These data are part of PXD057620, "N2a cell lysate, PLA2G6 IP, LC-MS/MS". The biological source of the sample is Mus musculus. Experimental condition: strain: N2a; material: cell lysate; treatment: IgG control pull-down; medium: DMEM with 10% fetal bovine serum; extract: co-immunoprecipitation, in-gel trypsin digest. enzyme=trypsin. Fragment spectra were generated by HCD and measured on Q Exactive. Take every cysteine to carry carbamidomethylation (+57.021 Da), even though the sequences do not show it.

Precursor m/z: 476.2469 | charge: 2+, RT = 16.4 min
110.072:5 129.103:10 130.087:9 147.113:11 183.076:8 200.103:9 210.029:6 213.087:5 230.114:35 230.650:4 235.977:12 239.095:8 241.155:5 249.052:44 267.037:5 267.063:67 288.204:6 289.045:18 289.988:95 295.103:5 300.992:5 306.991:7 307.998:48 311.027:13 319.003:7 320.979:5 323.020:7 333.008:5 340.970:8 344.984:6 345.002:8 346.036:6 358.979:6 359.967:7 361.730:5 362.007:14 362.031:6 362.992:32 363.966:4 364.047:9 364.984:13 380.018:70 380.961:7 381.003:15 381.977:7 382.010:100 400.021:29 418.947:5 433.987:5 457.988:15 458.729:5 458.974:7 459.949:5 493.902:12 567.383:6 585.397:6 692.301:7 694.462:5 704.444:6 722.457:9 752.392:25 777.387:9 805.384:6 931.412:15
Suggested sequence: no confident match
Observed mass: 950.479 Da